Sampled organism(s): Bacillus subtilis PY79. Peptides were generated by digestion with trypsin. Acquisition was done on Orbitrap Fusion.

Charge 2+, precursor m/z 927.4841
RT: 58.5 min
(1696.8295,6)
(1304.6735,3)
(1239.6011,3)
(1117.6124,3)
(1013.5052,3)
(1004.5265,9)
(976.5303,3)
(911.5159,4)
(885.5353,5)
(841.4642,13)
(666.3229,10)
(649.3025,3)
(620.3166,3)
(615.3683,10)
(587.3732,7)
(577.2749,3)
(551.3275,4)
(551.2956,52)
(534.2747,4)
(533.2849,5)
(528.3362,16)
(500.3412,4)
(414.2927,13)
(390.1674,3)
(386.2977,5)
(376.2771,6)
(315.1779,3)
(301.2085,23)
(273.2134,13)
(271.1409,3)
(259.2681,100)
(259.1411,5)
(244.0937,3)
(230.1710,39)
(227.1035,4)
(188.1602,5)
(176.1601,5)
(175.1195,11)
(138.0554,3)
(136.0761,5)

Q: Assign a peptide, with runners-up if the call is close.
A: [TMT6plex]-ALNSPEYIAN[Deamidated]QFTR (firm)

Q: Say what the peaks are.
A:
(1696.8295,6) none
(1304.6735,3) none
(1239.6011,3) y10
(1117.6124,3) b8
(1013.5052,3) y8
(1004.5265,9) b7
(976.5303,3) a7
(911.5159,4) none
(885.5353,5) none
(841.4642,13) b6
(666.3229,10) y5
(649.3025,3) y5-NH3
(620.3166,3) none
(615.3683,10) b4
(587.3732,7) a4
(577.2749,3) none
(551.3275,4) none
(551.2956,52) y4
(534.2747,4) none
(533.2849,5) y4-H2O
(528.3362,16) b3
(500.3412,4) a3
(414.2927,13) b2
(390.1674,3) int(PEY)
(386.2977,5) a2
(376.2771,6) none
(315.1779,3) none
(301.2085,23) b1
(273.2134,13) a1
(271.1409,3) none
(259.2681,100) none
(259.1411,5) y2-NH3
(244.0937,3) int(N[Deamidated]Q)
(230.1710,39) whole tag
(227.1035,4) int(PE)
(188.1602,5) none
(176.1601,5) none
(175.1195,11) y1
(138.0554,3) none
(136.0761,5) Imm-Y

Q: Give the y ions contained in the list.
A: y1, y4, y5, y8 and y10.

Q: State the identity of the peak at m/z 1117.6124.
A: m/z 1117.6124 is due to b8, that is, the first 8 residues (ALNSPEYI), charge 1+.

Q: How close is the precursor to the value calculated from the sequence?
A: Theoretical m/z 927.4834; mass error +0.8 ppm.

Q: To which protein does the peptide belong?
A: Uncharacterized zinc protease YmfH (ymfH, O31766), residues 370 to 383.